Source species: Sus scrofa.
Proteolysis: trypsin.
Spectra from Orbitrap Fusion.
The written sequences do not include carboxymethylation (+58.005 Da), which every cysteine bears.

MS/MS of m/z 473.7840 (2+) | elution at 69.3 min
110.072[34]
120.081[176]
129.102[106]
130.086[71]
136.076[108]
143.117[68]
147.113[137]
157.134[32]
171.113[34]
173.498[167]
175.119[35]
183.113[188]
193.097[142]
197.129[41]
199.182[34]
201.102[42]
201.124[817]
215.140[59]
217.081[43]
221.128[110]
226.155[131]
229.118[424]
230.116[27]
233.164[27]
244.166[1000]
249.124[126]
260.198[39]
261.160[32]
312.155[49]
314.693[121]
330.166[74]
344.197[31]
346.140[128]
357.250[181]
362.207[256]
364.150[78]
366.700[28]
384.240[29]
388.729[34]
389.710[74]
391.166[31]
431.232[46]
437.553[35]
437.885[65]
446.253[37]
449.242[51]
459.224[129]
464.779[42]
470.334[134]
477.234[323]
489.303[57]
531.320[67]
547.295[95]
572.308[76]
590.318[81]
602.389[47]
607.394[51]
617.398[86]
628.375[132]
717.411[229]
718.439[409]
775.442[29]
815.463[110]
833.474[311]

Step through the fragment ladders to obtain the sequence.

At charge 2+, a precursor m/z of 473.7840 gives a neutral mass of 945.553 Da.

y series read C-terminus first; origin at water plus a proton (19.018):
y1 147.113: +128.095 = K
y2 244.166: +97.053 = P
y3 357.250: +113.084 = L/I
y4 470.334: +113.084 = L/I
y5 617.398: +147.064 = F
y7 833.474: +216.076 = a gap, perhaps D + T, or E + S
From the end of the y ladder to the whole peptide (MH+): 113.09 = L/I

b series, reading in from the N-terminus, initial value a proton (1.007):
b2 229.118: +228.111 = a gap, perhaps D + L/I, or E + V, or M + P
b3 330.166: +101.048 = T
b4 477.234: +147.068 = F
b5 590.318: +113.084 = L/I
How far from the last b ion to MH+ minus water? 338.23 = a gap (residues unknown)

From b 229.118, y 833.474 and the neutral mass: 115.02 = D

Calculated mass 945.554 Da; matched peptide IDTFIIPK. These steps cannot tell L from I.

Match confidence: 0.99
Identified fragments: 120.081 is imm(F), 129.102 is y1-H2O, 130.086 is y1-NH3, 147.113 is y1, 201.124 is a2, 217.081 is DT internal, 221.128 is TF-CO internal, 226.155 is y2-H2O, 229.118 is b2, 233.164 is FI-CO internal, 244.166 is y2, 249.124 is TF internal, 261.160 is FI internal, 312.155 is b3-H2O, 330.166 is b3, 344.197 is TFI-H2O internal, 346.140 is DTF-H2O internal, 357.250 is y3, 362.207 is TFI internal, 364.150 is DTF internal, 449.242 is a4, 459.224 is b4-H2O, 464.779 is parent-H2O++, 470.334 is y4, 477.234 is b4, 572.308 is b5-H2O, 590.318 is b5, 617.398 is y5, 815.463 is y7-H2O, 833.474 is y7